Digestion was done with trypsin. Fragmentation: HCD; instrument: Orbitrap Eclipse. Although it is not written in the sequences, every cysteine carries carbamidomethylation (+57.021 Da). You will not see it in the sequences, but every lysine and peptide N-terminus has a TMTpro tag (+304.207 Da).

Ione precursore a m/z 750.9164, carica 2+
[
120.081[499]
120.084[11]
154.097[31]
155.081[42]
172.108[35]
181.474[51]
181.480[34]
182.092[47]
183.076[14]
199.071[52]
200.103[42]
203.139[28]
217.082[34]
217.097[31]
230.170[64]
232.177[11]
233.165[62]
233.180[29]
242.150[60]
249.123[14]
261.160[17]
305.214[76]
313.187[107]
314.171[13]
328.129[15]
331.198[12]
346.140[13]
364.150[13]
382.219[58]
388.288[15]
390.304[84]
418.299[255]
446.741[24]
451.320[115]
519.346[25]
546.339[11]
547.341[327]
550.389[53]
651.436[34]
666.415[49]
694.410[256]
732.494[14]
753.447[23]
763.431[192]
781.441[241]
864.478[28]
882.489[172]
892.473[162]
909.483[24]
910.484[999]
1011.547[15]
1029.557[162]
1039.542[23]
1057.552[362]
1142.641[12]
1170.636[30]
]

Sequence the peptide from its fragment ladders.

The precursor at m/z 750.9164 with charge 2+ has a neutral mass of 1499.818 Da.

With a proton (1.007) as the starting point, the b ladder from the N-terminus reads:
b1 418.299: +417.292 = L/I with the terminal +304.21
b2 547.341: +129.042 = E
b3 694.410: +147.069 = F
b4 781.441: +87.031 = S
b5 910.484: +129.043 = E
b6 1057.552: +147.068 = F
b7 1170.636: +113.084 = L/I
Subtracting water and the last b ion from MH+: 312.18 = an unassigned stretch

Reading, N- to C-terminus: LEFSEFL(312.18 Da) (unresolved stretches are given as masses). L stands for leucine or isoleucine, which have the same mass.

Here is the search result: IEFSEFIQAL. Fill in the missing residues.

The gap of 312.18 is QAL, calculated 312.180.
Calculated mass 1499.820 Da; observed 1499.818 Da.

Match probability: 99%
Peak identities:
| m/z | ion |
|---|---|
| 120.08 | immonium F |
| 172.11 | int QA-CO |
| 199.07 | int SE-H2O |
| 200.10 | int QA |
| 203.14 | y2 |
| 217.08 | int SE |
| 233.17 | int FI-CO |
| 242.15 | int IQ |
| 261.16 | int FI |
| 305.21 | whole tag |
| 313.19 | y3-H2O |
| 314.17 | y3-NH3 |
| 331.20 | y3 |
| 346.14 | int EFS-H2O |
| 364.15 | int EFS |
| 390.30 | a1 |
| 418.30 | b1 |
| 519.35 | a2 |
| 547.34 | b2 |
| 666.42 | a3 |
| 694.41 | b3 |
| 753.45 | a4 |
| 763.43 | b4-H2O |
| 781.44 | b4 |
| 882.49 | a5 |
| 892.47 | b5-H2O |
| 910.48 | b5 |
| 1029.56 | a6 |
| 1039.54 | b6-H2O |
| 1057.55 | b6 |
| 1142.64 | a7 |
| 1170.64 | b7 |